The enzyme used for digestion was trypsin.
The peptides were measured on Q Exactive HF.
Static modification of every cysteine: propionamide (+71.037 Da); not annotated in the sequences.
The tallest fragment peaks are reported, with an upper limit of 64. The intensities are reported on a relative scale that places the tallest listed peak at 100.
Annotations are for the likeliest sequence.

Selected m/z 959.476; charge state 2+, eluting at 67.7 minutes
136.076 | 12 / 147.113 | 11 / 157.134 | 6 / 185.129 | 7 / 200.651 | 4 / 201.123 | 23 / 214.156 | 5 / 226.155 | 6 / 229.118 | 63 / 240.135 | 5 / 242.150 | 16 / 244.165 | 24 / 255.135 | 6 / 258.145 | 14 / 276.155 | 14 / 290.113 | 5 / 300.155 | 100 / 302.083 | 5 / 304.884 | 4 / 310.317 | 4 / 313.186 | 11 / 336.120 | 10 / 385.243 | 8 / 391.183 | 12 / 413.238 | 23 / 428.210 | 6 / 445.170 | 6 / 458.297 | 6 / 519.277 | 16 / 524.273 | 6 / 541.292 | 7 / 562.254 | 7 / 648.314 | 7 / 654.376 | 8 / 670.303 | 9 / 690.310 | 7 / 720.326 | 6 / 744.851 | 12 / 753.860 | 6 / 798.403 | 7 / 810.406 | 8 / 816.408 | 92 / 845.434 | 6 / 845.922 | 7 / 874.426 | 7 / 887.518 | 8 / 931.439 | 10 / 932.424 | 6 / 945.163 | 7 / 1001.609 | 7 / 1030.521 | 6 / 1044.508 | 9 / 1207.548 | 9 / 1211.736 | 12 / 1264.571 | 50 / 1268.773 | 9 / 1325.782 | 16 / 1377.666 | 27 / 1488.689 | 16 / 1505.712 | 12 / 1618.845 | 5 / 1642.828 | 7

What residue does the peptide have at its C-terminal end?
K = lysine.

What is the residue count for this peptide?
Residue count: 17.

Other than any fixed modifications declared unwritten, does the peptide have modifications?
The answer is yes: dioxidation on M8.

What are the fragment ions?
- b3, 300.155
- y7, 816.408
- b2, 229.118
- y11, 1264.571
- y12, 1377.666
- b4, 413.238
- a2, 201.123
- y13-NH3, 1488.689
- int(IQ), 242.150
- y4, 519.277
- y2, 276.155
- y2-H2O, 258.145
- y13-NH3++, 744.851
- y13, 1505.712
- y3, 391.183
- y1, 147.113
- int(AIQ), 313.186
- y8, 931.439
- y10, 1207.548
- int(PAEKDE), 670.303
- y9, 1044.508
- a4, 385.243
- b6, 654.376
- b8, 874.426
- y5, 648.314
- y7-H2O, 798.403
- b5, 541.292
- b15, 1642.828
- int(LA), 185.129
- int(LA-CO), 157.134
- b5-NH3, 524.273
- y15++, 845.434
- int(IQ-CO), 214.156

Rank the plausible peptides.
DLAIQLGM[Dioxidation]LDPAEKDEK (strong, 90%)

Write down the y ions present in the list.
y1, y2, y3, y4, y5, y7, y8, y9, y10, y11, y12, y13 and y15.

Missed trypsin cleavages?
The missed-cleavage count is 1, with no cut after K14.

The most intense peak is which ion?
That's b3 at m/z 300.155, in other words the first 3 residues (DLA), charge 1+.